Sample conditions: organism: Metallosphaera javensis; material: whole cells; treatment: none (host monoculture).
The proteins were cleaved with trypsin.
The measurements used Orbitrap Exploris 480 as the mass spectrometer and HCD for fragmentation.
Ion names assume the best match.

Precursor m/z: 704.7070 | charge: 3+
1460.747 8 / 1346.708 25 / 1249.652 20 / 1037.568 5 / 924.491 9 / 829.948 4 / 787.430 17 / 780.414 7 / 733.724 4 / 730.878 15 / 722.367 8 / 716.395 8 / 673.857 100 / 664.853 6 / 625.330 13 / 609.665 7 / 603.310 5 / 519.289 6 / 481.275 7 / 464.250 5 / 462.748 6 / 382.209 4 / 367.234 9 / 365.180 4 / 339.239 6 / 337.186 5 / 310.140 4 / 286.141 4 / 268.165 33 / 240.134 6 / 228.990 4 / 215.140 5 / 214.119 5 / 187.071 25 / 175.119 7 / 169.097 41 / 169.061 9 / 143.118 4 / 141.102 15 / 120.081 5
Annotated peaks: [(175.119, "y1 +R"), (603.310, "y5"), (716.395, "y6 +I"), (787.430, "y7 +A"), (924.491, "y8 +H"), (462.748, "y8^2"), (1037.568, "y9 +L"), (519.289, "y9^2"), (1249.652, "y11 +PD"), (625.330, "y11^2"), (1346.708, "y12 +P"), (673.857, "y12^2"), (1460.747, "y13 +N"), (730.878, "y13^2"), (780.414, "y14^2 +V"), (829.948, "y15^2 +V"), (609.665, "y17^3 +PA"), (187.071, "b2 +EG"), (286.141, "b3 +V"), (664.853, "y12-H2O^2"), (722.367, "y13-NH3^2"), (169.061, "b2-H2O"), (365.180, "b4-H2O"), (141.102, "internal-PA-CO"), (169.097, "internal-PA"), (214.119, "internal-VN"), (268.165, "internal-VPA"), (310.140, "internal-PPD"), (367.234, "internal-VPAV"), (481.275, "internal-PAVVN")]
Proposed peptide: EGVPAVVNPPDLHAIEEAVR
Probability correct: 99%
PTMs: none | Monoisotopic mass: 2111.1011 Da | Precursor mass error: -0.9 ppm | Backbone bonds with an ion: 13 of 19 | Order taken from the database: E1-G2, P4-A5, P10-D11, E16-V19